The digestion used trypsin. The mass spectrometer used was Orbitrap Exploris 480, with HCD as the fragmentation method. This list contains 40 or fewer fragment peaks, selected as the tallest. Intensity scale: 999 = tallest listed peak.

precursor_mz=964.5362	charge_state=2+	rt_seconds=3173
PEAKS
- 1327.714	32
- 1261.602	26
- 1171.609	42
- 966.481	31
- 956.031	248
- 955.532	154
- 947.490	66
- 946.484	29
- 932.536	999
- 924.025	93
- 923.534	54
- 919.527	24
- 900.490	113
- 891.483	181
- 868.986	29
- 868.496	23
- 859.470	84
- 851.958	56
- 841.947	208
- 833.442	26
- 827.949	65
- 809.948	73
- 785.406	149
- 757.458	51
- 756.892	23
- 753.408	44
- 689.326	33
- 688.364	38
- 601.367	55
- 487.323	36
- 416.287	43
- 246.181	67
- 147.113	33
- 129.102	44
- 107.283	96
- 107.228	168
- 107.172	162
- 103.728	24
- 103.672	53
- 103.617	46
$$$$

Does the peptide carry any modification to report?
Yes, the peptide has oxidation on M4.

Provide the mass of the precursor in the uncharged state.
Evaluating 2 × (m/z − 1.00728) gives 1927.058 Da.

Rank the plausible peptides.
1. KPGM[+15.9949]TREELIGVNAGIVK | secure

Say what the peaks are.
932.54 prec-CH4SO 2+, 956.03 prec-NH3 2+, 841.95 b16 2+, 891.48 b17 2+, 955.53 prec-H2O 2+, 785.41 b15 2+, 900.49 y17 2+, 246.18 y2, 851.96 y16 2+, 601.37 y6, 757.46 y8, 129.10 y1-H2O, 416.29 y4, 1171.61 b10, 487.32 y5, 147.11 y1, 1327.71 b12, 833.44 b16-NH3 2+, 756.89 b14 2+